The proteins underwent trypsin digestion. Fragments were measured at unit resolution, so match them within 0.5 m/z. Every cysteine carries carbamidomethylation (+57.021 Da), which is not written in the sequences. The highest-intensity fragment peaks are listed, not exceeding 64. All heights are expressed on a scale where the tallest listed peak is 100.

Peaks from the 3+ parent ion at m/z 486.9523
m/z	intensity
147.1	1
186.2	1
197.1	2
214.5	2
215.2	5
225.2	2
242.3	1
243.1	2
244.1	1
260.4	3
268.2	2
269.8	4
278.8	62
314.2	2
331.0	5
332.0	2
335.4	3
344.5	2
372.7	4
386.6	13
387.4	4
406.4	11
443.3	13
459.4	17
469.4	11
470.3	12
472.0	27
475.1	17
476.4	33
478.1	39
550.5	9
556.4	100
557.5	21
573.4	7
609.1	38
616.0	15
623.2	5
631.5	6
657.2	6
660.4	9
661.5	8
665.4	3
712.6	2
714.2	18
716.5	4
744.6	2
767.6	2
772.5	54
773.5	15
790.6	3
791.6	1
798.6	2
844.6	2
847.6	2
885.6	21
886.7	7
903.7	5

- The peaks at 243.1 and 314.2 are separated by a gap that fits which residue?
  Subtraction gives 71.1, which matches the residue mass of alanine (A) (71.0).

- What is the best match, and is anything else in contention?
  ELAYKGQIPGVRK (near certain)

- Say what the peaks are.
  215.2 -> a_2, 243.1 -> b_2, 278.8 -> y_5++, 314.2 -> b_3, 335.4 -> y_6++, 386.6 -> b_7-H2O++, 406.4 -> y_11+++, 443.3 -> b_8-H2O++, 459.4 -> y_4, 556.4 -> y_5, 557.5 -> y_5 iso1, 573.4 -> y_10++, 609.1 -> y_11++, 665.4 -> y_12++, 772.5 -> b_7-H2O, 773.5 -> b_7-H2O iso1, 790.6 -> b_7, 791.6 -> b_7 iso1, 885.6 -> b_8-H2O, 886.7 -> b_8-H2O iso1

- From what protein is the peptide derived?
  Small ribosomal subunit protein uS14B (rpsZ, A6QJ79), residues 46 to 58.

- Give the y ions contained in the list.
  y4, y5, y6, y10, y11 and y12.

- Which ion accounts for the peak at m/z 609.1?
  m/z 609.1 represents y_11++, namely the last 11 residues (AYKGQIPGVRK), charge 2+.